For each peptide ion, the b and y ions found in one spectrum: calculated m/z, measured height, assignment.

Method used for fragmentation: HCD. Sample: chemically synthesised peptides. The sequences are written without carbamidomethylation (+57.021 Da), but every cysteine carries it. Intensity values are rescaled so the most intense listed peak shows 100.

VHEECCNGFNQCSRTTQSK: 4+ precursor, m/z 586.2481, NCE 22
147.113 4 y1+
328.129 7 b5++
408.144 5 b6++
452.882 9 y11+++
465.166 6 b7++
493.676 19 b8++
495.220 9 b4+
509.904 4 y13+++
548.264 27 y9++
563.247 8 y14+++
605.286 100 y10++
655.250 10 b5+
678.820 30 y11++
707.331 56 y12++
764.352 25 y13++
815.281 6 b6+
844.367 5 y14++
986.345 7 b8+

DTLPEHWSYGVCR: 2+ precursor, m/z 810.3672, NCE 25
175.119 4 y1+
217.082 7 b2+
330.166 2 b3+
335.150 2 y2+
434.218 1 y3+
491.239 5 y4+
532.740 12 y8++
645.788 100 y10++
654.303 4 y5+
693.320 6 b6+
702.330 15 y11++
741.335 15 y6+
752.854 20 y12++
879.400 5 b7+
927.414 16 y7+
1064.473 7 y8+
1193.516 3 y9+
1290.568 13 y10+

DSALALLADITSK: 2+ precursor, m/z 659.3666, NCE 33
147.113 7 y1+
203.066 9 b2+
234.145 12 y2+
274.103 62 b3+
335.193 27 y3+
387.187 33 b4+
448.277 16 y4+
458.225 38 b5+
563.304 23 y5+
571.309 16 b6+
634.341 64 y6+
684.393 4 b7+
747.425 75 y7+
860.509 76 y8+
931.546 100 y9+
1044.630 16 y10+
1115.667 4 y11+

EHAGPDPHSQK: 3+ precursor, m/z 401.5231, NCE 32
147.113 56 y1+
250.135 44 y4++
267.109 86 b2+
298.661 100 y5++
338.146 30 b3+
362.203 48 y3+
395.167 10 b4+
404.701 9 y7++
433.212 7 y8++
499.262 67 y4+
596.315 35 y5+
607.247 6 b6+

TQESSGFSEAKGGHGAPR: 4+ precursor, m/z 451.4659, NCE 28
175.119 13 y1+
230.114 32 b2+
269.148 5 y5++
272.172 9 y2+
327.174 7 y10+++
343.209 5 y3+
356.184 9 y11+++
359.156 6 b3+
390.217 17 y8++
400.230 26 y4+
405.207 12 y12+++
424.214 32 y13+++
425.736 38 y9++
453.225 22 y14+++
482.236 21 y15+++
490.257 19 y10++
533.773 100 y11++
537.289 6 y5+
594.311 6 y6+
607.307 31 y12++
635.818 41 y13++
651.332 26 y7+
679.334 31 y14++
722.850 14 y15++
787.371 9 y16++

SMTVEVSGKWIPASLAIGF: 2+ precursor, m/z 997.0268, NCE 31
166.086 8 y1+
219.080 4 b2+
223.108 15 y2+
320.127 12 b3+
336.192 13 y3+
407.229 3 y4+
419.196 5 b4+
520.313 2 y5+
548.238 15 b5+
609.813 6 b11++
647.307 9 b6+
658.339 3 b12++
693.858 3 b13++
734.339 7 b7+
737.374 10 b14++
775.435 41 y8+
791.360 2 b8+
793.916 3 b15++
829.435 7 b16++
919.455 7 b9+
1105.535 29 b10+
1218.619 100 b11+
1473.741 3 b14+